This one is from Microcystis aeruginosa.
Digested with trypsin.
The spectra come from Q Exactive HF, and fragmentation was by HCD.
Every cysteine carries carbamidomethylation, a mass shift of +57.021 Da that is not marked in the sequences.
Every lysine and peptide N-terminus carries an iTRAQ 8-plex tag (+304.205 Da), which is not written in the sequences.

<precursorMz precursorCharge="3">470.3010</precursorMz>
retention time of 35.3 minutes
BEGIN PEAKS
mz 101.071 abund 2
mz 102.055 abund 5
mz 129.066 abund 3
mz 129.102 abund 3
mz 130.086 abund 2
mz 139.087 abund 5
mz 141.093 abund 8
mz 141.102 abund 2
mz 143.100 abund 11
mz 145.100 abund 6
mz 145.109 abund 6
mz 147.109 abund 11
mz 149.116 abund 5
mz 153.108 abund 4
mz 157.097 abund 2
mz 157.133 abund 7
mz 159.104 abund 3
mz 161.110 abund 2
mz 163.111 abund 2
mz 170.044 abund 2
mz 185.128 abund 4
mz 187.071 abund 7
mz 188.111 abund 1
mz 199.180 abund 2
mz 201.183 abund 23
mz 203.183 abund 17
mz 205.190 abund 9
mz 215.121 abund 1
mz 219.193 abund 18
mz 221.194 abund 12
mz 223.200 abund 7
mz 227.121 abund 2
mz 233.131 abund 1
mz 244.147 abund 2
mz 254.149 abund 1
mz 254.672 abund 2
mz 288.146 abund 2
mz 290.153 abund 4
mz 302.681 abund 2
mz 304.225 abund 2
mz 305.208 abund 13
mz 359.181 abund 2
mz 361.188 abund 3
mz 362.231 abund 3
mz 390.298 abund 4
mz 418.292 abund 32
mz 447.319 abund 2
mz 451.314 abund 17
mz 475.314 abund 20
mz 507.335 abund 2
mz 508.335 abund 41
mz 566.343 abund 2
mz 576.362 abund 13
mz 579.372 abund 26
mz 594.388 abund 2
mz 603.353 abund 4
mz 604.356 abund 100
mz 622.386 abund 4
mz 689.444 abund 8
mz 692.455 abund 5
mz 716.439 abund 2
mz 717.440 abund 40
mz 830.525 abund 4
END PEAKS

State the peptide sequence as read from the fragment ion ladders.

Precursor record: m/z 470.3010 | charge 3+ | neutral mass 1407.881 Da.

y series read C-terminus first; origin at water plus a proton (19.018):
y1 451.314: +432.296 = K(+304.21)
y2 508.335: +57.021 = G
y3 579.372: +71.037 = A
y4 692.455: +113.083 = L/I
Delta mass, final y ion to intact peptide (MH+): 716.43 = an unassigned stretch

Reading the b ions from the N-terminus, with a proton (1.007) as the start:
b1 418.292: +417.285 = L/I with the terminal +304.21
b2 475.314: +57.022 = G
b3 604.356: +129.042 = E
b4 717.440: +113.084 = L/I
b5 830.525: +113.085 = L/I
MH+ minus water minus the last b ion: 560.35 = a gap (could be K(+304.21) + Q, in either order)

Peptide: IGEILAGK | calculated mass: 1407.891 Da. These steps cannot tell L from I.

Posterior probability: 99%
Interpreted peaks: int(AG-CO) = 101.071 | imm. E = 102.055 | int(AG) = 129.066 | int(LA-CO) = 157.133 | int(LA) = 185.128 | int(GE) = 187.071 | y2++ = 254.672 | cleaved tag = 305.208 | a1+ = 390.298 | b1+ = 418.292 | a2+ = 447.319 | y1+ = 451.314 | b2+ = 475.314 | y2+ = 508.335 | a3+ = 576.362 | y3+ = 579.372 | b3+ = 604.356 | a4+ = 689.444 | y4+ = 692.455 | b4+ = 717.440 | b5+ = 830.525